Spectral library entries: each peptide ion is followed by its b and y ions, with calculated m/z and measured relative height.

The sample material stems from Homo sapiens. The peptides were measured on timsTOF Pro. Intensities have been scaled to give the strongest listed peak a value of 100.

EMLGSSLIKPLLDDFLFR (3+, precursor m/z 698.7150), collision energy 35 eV
261.090 : 62 (b2)
322.187 : 37 (y2)
431.196 : 49 (b4)
435.271 : 66 (y3)
519.785 : 99 (y8²⁺)
568.311 : 91 (y9²⁺)
582.340 : 58 (y4)
632.358 : 61 (y10²⁺)
688.900 : 84 (y11²⁺)
697.367 : 61 (y5)
745.443 : 57 (y12²⁺)
788.958 : 55 (y13²⁺)
812.394 : 55 (y6)
831.428 : 25 (b8)
832.475 : 57 (y14²⁺)
860.985 : 100 (y15²⁺)
917.527 : 34 (y16²⁺)
925.478 : 65 (y7)
983.048 : 8 (y17²⁺)
1038.562 : 48 (y8)
1135.615 : 36 (y9)
1169.660 : 40 (b11)
1263.710 : 57 (y10)
1376.794 : 30 (y11)

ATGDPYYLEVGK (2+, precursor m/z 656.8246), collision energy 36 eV
432.245 : 37 (y4)
545.329 : 56 (y5)
708.393 : 100 (y6)
871.456 : 58 (y7)
968.509 : 33 (y8)
1010.447 : 30 (b9)
1140.557 : 30 (y10)

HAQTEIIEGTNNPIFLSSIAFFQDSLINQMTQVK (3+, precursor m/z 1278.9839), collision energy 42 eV
374.240 : 37 (y3)
475.287 : 63 (y4)
606.328 : 18 (y5)
680.336 : 75 (b6)
702.861 : 64 (y12²⁺)
734.387 : 60 (y6)
793.420 : 18 (b7)
848.429 : 100 (y7)
885.448 : 43 (y15²⁺)
922.463 : 53 (b8)
961.514 : 39 (y8)
1033.531 : 71 (b19²⁺)
1142.584 : 15 (b21²⁺)
1216.118 : 38 (b22²⁺)
1308.618 : 48 (b12)

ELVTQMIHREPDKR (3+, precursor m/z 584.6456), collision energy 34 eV
303.214 : 99 (y2)
469.252 : 100 (y7²⁺)
591.314 : 6 (y9²⁺)
655.343 : 80 (y10²⁺)
705.867 : 78 (y11²⁺)
755.401 : 83 (y12²⁺)
811.943 : 42 (y13²⁺)
937.496 : 38 (y7)

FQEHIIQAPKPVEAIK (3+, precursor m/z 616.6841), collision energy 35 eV
276.134 : 57 (b2)
331.234 : 5 (y3)
405.177 : 38 (b3)
448.735 : 60 (b7²⁺)
460.277 : 28 (y4)
542.236 : 60 (b4)
597.366 : 62 (y11²⁺)
655.320 : 100 (b5)
656.398 : 49 (y6)
722.438 : 55 (y13²⁺)
768.404 : 37 (b6)
784.493 : 28 (y7)
786.959 : 29 (y14²⁺)
881.545 : 39 (y8)
896.462 : 41 (b7)
967.500 : 27 (b8)
1080.641 : 31 (y10)
1193.725 : 55 (y11)

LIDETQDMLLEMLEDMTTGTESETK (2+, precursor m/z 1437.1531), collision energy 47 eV
248.160 : 79 (y2)
464.235 : 76 (y4)
593.278 : 41 (y5)
700.351 : 8 (b6)
751.347 : 45 (y7)
815.378 : 71 (b7)
852.395 : 54 (y8)
946.419 : 100 (b8)
953.442 : 47 (y9)
1059.503 : 40 (b9)
1084.483 : 55 (y10)
1199.510 : 51 (y11)
1301.629 : 42 (b11)
1572.677 : 50 (y14)

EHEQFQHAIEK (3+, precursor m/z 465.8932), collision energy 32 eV
276.155 : 75 (y2)
389.239 : 69 (y3)
524.210 : 56 (b4)
799.337 : 75 (b6)
872.462 : 100 (y7)

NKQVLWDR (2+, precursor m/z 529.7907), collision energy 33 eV
371.204 : 54 (b3)
470.272 : 44 (b4)
476.225 : 45 (y3)
589.309 : 5 (y4)
688.378 : 100 (y5)
816.436 : 87 (y6)
944.531 : 24 (y7)

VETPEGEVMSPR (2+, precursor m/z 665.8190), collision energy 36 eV
229.118 : 100 (b2)
272.172 : 79 (y2)
330.166 : 92 (b3)
841.394 : 62 (b8)
1102.520 : 75 (y10)

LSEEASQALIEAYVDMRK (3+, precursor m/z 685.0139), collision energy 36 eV
330.166 : 51 (b3)
434.254 : 43 (y3)
506.250 : 47 (y8²⁺)
549.281 : 67 (y4)
654.853 : 44 (y11²⁺)
762.398 : 59 (y13²⁺)
797.917 : 66 (y14²⁺)
816.373 : 95 (b8)
862.438 : 73 (y15²⁺)
882.450 : 32 (y7)
926.959 : 100 (y16²⁺)
970.475 : 60 (y17²⁺)
1011.493 : 75 (y8)
1124.577 : 49 (y9)

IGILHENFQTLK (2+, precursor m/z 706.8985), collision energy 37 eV
284.197 : 46 (b3)
534.340 : 7 (b5)
663.382 : 63 (b6)
750.414 : 47 (y6)
879.457 : 100 (y7)
924.494 : 8 (b8)
1016.516 : 72 (y8)
1052.552 : 51 (b9)
1129.600 : 26 (y9)
1153.600 : 51 (b10)
1266.684 : 47 (b11)

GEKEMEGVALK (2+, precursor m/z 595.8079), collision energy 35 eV
430.302 : 15 (y4)
444.209 : 100 (b4)
487.324 : 33 (y5)
575.249 : 49 (b5)
616.366 : 36 (y6)
747.407 : 39 (y7)
860.382 : 29 (b8)
876.450 : 46 (y8)
931.419 : 41 (b9)
1004.544 : 77 (y9)
1044.503 : 50 (b10)